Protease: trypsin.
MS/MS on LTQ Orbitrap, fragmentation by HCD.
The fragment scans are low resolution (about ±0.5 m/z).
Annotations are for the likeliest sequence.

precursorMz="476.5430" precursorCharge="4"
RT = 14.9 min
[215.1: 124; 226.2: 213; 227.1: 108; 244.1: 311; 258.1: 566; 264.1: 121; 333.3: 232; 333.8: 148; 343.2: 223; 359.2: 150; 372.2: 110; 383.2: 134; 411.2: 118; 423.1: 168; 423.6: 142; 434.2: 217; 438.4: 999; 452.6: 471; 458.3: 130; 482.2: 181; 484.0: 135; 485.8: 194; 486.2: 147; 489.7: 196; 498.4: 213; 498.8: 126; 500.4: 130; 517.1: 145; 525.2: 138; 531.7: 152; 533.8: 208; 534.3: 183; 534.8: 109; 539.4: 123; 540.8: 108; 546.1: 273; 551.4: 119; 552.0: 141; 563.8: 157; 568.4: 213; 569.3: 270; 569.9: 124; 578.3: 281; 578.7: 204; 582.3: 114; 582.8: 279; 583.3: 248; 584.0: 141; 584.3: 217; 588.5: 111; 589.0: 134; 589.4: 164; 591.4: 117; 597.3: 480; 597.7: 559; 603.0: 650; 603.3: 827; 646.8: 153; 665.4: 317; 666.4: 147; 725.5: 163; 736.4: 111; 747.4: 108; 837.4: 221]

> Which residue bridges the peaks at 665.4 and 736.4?
Measured gap 71.0 versus residue mass 71.0: a match to alanine (A).

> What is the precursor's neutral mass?
The value is 1902.143 Da, the product of (m/z − 1.00728) and 4.

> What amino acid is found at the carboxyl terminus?
It is arginine (R).

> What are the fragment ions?
343.2 is y3+, 568.4 is y5+, 665.4 is y6+, 736.4 is y7+, 582.8 is y11++, 646.8 is y12++, 597.7 is y17+++, 215.1 is b2+, 411.2 is b4+, 666.4 is y6+ 13C

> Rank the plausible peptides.
- ITPVTVKAQTKAPPKPAR - very high, 99%

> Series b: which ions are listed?
b2 and b4.

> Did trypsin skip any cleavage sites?
2 in total, after K7 and K11.